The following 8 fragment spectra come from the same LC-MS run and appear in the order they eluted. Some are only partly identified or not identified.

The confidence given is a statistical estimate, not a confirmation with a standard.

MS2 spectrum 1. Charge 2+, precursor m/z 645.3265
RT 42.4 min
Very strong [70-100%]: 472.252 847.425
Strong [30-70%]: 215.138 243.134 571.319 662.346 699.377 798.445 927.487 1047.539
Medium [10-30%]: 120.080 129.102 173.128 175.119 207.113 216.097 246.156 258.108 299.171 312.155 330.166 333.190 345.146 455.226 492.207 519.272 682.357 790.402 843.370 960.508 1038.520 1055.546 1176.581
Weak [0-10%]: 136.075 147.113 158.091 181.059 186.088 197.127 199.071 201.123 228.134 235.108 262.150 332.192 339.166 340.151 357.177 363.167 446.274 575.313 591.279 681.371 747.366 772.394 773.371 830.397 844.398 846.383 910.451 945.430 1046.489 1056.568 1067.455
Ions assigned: 175.119: y1 +R, 246.156: y2 +A, 472.252: y4 +PE, 571.319: y5 +V, 699.377: y6 +Q, 798.445: y7 +V, 927.487: y8 +E, 1055.546: y9 +Q, 235.108: b2 +FS, 363.167: b3 +Q, 492.207: b4 +E, 591.279: b5 +V, 158.091: y1-NH3, 455.226: y4-NH3, 681.371: y6-H2O, 682.357: y6-NH3, 1038.520: y9-NH3, 519.272: y9-H2O++, 207.113: a2, 197.127: internal VP, 216.097: internal SQ, 228.134: internal VQ, 258.108: internal QE, 339.166: internal QEV-H2O, 357.177: internal QEV, 120.080: immonium F
Suggested sequence: FSQEVQVPEAR
Confidence: very strong
Explained intensity: 47%
Cleavages seen: 8 of 10
Neutral mass: 1288.638 Da
Probably mixed in: LESLGQSELASR, 2+, precursor 645.34. Ions: 243.134: b2, 262.150: y2, 330.166: b3, 333.190: y3, 446.274: y4, 575.313: y5, 662.346: y6, 790.402: y7, 844.398: b8, 847.425: y8, 960.508: y9, 1047.539: y10, 1176.581: y11

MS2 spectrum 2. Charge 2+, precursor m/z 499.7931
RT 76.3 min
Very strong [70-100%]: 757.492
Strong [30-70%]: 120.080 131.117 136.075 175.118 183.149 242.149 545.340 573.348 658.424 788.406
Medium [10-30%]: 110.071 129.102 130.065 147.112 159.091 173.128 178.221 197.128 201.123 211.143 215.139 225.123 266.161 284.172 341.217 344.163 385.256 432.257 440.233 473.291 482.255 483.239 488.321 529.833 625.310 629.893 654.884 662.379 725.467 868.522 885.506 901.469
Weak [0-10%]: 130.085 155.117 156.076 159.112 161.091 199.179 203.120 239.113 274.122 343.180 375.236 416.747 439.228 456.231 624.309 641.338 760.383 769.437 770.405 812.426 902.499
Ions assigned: 175.118: y1 +R, 385.256: y3 +PI, 725.467: y6 +NLL, 885.506: y7 +C[+57.0215], 274.122: b2 +IC[+57.0215], 483.239: b4-H2O
Suggested sequence: IC[+57.0215]NLLPIR
Confidence: strong
Explained intensity: 9%
Cleavages seen: 4 of 7
Neutral mass: 997.572 Da

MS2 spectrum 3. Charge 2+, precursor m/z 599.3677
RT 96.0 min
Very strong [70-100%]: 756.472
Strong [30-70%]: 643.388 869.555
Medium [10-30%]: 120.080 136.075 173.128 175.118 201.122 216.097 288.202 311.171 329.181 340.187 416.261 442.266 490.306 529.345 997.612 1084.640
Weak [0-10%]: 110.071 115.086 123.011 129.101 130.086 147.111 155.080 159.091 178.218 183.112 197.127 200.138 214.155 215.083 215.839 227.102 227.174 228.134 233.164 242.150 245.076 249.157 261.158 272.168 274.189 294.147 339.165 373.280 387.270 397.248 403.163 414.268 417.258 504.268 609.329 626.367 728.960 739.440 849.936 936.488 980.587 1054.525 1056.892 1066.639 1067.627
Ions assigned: 175.118: y1 +R, 288.202: y2 +L, 416.261: y3 +Q, 529.345: y4 +L, 643.388: y5 +N, 756.472: y6 +L, 869.555: y7 +L, 997.612: y8 +Q, 1084.640: y9 +S, 201.122: b2 +LS, 329.181: b3 +Q, 442.266: b4 +L, 626.367: y5-NH3, 739.440: y6-NH3, 980.587: y8-NH3, 1066.639: y9-H2O, 1067.627: y9-NH3, 183.112: b2-H2O, 311.171: b3-H2O, 173.128: a2, 414.268: a4, 200.138: internal LN-CO, 214.155: internal QL-CO, 216.097: internal SQ, 227.174: internal LL, 228.134: internal LN, 242.150: internal QL
Suggested sequence: LSQLLNLQLR
Confidence: very strong
Explained intensity: 73%
Cleavages seen: 9 of 9
Neutral mass: 1196.721 Da

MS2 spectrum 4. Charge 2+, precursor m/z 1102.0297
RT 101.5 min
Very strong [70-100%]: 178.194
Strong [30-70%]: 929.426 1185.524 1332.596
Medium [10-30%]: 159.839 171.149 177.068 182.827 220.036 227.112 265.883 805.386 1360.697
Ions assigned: 805.386: y6, 1185.524: y9 +HQD, 1332.596: y10 +F, 929.426: y15++, 171.149: a2
Suggested sequence: VVFPNNSIFHQDWEEVSR
Confidence: weak
Neutral mass: 2202.045 Da

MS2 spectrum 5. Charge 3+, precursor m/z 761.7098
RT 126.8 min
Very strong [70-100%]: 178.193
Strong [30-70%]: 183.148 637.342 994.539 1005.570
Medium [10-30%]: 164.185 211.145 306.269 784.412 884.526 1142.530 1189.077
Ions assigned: 637.342: y6, 784.412: y7 +F, 994.539: y9 +PL, 1142.530: b10
Suggested sequence: ETEGWHTTSLFPLFPNPGPR
Confidence: weak
Neutral mass: 2282.108 Da

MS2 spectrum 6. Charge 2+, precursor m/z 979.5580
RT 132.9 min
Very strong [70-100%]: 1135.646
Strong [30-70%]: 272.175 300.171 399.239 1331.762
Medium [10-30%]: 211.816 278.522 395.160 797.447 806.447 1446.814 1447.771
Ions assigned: 797.447: y8, 1135.646: y12, 1331.762: y14 +PV, 1446.814: y15 +D, 300.171: b2 +WL, 399.239: b3 +V, 272.175: a2
Suggested sequence: WLVIDPVPAAVPTQVAGPK
Confidence: strong
Explained intensity: 80%
Cleavages seen: 6 of 18
Neutral mass: 1957.101 Da

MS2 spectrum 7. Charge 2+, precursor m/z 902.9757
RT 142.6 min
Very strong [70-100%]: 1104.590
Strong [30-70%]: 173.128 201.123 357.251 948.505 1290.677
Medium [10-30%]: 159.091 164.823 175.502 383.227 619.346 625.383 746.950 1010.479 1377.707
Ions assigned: 357.251: y3 +PLK, 619.346: y5 +FD, 948.505: y8 +TDL, 1104.590: y10 +GV, 1290.677: y11 +W, 1377.707: y12 +S, 201.123: b2 +SI, 173.128: a2, 159.091: immonium W
Suggested sequence: SILNSWGVTDLFDPLK
Confidence: strong
Explained intensity: 78%
Cleavages seen: 7 of 15
Neutral mass: 1803.937 Da

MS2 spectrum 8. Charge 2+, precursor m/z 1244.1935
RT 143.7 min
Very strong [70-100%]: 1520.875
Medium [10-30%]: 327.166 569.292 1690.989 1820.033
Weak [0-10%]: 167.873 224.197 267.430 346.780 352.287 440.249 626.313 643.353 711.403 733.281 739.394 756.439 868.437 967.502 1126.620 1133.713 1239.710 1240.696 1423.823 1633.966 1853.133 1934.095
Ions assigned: 643.353: y6, 756.439: y7 +L, 1126.620: y10 +ELQ, 1239.710: y11 +L, 1423.823: y13 +AL, 1520.875: y14 +P, 1633.966: y15 +L, 1690.989: y16 +G, 1820.033: y17 +E, 967.502: b10, 327.166: internal PTGA, 440.249: internal PTGAL, 569.292: internal PTGALE
Suggested sequence: EVPTGALEGLPALLELQLSGNPLR
Confidence: strong
Explained intensity: 75%
Cleavages seen: 9 of 23
Neutral mass: 2486.372 Da

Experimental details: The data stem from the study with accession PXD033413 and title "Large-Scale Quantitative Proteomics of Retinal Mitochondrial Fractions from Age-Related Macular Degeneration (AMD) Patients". The sample analysed here came from Homo sapiens. Digest: trypsin. The measurements were made on Orbitrap Fusion Lumos.